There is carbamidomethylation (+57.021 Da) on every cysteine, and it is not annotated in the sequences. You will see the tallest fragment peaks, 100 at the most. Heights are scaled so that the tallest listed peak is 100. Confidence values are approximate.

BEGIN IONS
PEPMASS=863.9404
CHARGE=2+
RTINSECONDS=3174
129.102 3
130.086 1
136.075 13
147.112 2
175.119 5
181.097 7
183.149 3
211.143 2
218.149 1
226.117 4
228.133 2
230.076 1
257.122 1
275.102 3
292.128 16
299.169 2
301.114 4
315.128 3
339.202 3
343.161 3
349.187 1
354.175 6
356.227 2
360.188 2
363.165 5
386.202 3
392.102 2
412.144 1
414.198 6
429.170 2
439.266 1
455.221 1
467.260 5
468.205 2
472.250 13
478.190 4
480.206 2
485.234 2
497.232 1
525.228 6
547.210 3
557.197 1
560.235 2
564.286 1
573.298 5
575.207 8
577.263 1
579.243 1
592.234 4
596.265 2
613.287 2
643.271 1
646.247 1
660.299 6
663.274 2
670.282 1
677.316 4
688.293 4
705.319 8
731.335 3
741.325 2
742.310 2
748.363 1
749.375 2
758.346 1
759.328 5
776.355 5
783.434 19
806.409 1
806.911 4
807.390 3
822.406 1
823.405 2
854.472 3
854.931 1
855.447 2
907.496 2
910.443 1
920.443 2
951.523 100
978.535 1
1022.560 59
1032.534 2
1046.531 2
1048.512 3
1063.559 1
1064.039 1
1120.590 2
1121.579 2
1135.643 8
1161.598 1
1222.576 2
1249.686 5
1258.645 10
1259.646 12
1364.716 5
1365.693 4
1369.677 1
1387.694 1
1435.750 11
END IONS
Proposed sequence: YQADNIAPAPLTPAER
Estimated probability: 99%
Elemental formula: C76H119N21O25
Calculated mass: 1725.8686 Da
Share of listed intensity explained: 69%
Backbone bonds with an ion: 11 of 15
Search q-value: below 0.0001
Residues whose order the peaks leave open: Y1-Q2, P10-L11, P13-E15
Peak assignments: immonium Y = 136.08, y1 = 175.12, int PL-28 = 183.15, int PL = 211.14, int NI = 228.13, int DN = 230.08, b2-17 = 275.10, b2 = 292.13, int NIA = 299.17, int ADN = 301.11, int QAD = 315.13, int DNI = 343.16, b3 = 363.17, int ADNI = 414.20, int QADN = 429.17, y4-17 = 455.22, y9-18^2 = 467.26, y4 = 472.25, b4 = 478.19, y5 = 573.30, b5-17 = 575.21, b5 = 592.23, b6-17 = 688.29, b6 = 705.32, a7 = 748.36, b7-18 = 758.35, b7-17 = 759.33, b7 = 776.36, y7 = 783.43, y8 = 854.47, prec-18^2 = 854.93, y9 = 951.52, y10 = 1022.56, y11 = 1135.64, y12 = 1249.69, y13 = 1364.72, y14 = 1435.75

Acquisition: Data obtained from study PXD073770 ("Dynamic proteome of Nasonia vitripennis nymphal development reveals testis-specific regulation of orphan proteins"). This sample is of Nasonia vitripennis origin. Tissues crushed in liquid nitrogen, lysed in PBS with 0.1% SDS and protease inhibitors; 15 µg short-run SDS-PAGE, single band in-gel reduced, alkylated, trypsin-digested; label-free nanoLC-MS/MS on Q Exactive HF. The peptides result from digestion with trypsin. Analysis was carried out on Q Exactive HF.